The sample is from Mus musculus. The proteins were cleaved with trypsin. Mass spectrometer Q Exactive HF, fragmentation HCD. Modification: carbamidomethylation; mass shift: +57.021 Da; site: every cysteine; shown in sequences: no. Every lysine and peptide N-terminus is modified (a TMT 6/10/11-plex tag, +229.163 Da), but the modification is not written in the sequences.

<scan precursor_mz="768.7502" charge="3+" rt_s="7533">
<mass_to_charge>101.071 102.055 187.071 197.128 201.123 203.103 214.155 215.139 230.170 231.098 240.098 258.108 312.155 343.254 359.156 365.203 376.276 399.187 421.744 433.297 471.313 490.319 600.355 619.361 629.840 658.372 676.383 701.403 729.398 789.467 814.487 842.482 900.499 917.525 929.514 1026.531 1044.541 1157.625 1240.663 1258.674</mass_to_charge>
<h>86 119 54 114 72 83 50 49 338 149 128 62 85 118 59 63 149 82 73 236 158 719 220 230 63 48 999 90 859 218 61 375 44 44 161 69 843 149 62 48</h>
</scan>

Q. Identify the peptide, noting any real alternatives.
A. LQEEISDLTEQLGEGGK
Assignment confidence: confident, 99%
Next best: none

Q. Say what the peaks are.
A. 101.07 is Imm-Q, 102.06 is Imm-E, 187.07 is int. GE, 197.13 is int. LT-H2O, 201.12 is int. IS, 203.10 is int. TE-CO, 215.14 is int. LT, 230.17 is whole tag, 231.10 is int. TE, 240.10 is int. QE-H2O, 258.11 is int. QE, 343.25 is b1+, 359.16 is int. TEQ, 376.28 is y1+, 433.30 is y2+, 471.31 is b2+, 490.32 is y3+, 600.36 is b3+, 619.36 is y4+, 658.37 is y5-H2O+, 676.38 is y5+, 701.40 is a4+, 729.40 is b4+, 789.47 is y6+, 814.49 is a5+, 842.48 is b5+, 900.50 is y7-NH3+, 917.53 is y7+, 929.51 is b6+, 1026.53 is b7-H2O+, 1044.54 is b7+, 1157.63 is b8+, 1240.66 is b9-H2O+, 1258.67 is b9+

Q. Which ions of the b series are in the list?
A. b1, b2, b3, b4, b5, b6, b7, b8 and b9.

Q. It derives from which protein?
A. Myosin-6 (Myh6, Q02566), residues 1507 to 1523.

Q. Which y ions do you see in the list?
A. y1, y2, y3, y4, y5, y6 and y7.

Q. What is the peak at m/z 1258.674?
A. The peak at m/z 1258.674 is assigned to b9+, which represents the first 9 residues (LQEEISDLT), charge 1+.